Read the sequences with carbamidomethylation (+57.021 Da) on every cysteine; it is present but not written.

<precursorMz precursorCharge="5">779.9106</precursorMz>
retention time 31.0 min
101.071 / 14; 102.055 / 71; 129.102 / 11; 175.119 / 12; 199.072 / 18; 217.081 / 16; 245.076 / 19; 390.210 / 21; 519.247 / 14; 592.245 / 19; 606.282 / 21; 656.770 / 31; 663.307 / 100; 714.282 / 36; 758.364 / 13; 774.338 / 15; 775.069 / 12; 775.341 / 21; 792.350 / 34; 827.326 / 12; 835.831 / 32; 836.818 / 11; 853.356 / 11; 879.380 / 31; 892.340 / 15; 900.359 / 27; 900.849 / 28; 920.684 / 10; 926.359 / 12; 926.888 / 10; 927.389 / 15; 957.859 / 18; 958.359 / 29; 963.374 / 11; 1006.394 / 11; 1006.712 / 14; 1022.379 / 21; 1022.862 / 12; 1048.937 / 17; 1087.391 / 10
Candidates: {"HQGKESEEEEEDQDEDEEQDKESQESEGSESQR": "99%"}
Chemical formula: C149H227N45O78; Calculated mass: 3894.5180 Da; Precursor mass error: -0.3 ppm; Explained intensity: 80%; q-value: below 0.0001; Observed mass: 3894.517 Da
Matched peaks:
- y_1, 175.119
- y_3, 390.210
- y_4, 519.247
- y_5, 606.282
- y_6, 663.307
- y_7, 792.350
- y_8, 879.380
- y_16(2+), 926.888
- y_18(2+), 1048.937
- b_10(2+), 592.245
- b_11(2+), 656.770
- b_12(2+), 714.282
- b_14(2+), 835.831
- b_15(2+), 900.359
- b_16(2+), 957.859
- b_17(2+), 1022.379
- b_23(3+), 920.684
- b_24(3+), 963.374
- b_25(3+), 1006.394
- y_7-18, 774.338
- y_15-18(2+), 853.356
- int. ES-18, 199.072
- int. ES, 217.081
- int. ED, 245.076
- immonium Q, 101.071
- immonium E, 102.055
- y_16(2+) isotope, 927.389
- b_16(2+) isotope, 958.359

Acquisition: The sample: material: tempeh; extract: SDS lysate, S-Trap tryptic peptides. The protease here was trypsin. Fragment spectra were generated by HCD and measured on Orbitrap Exploris 480.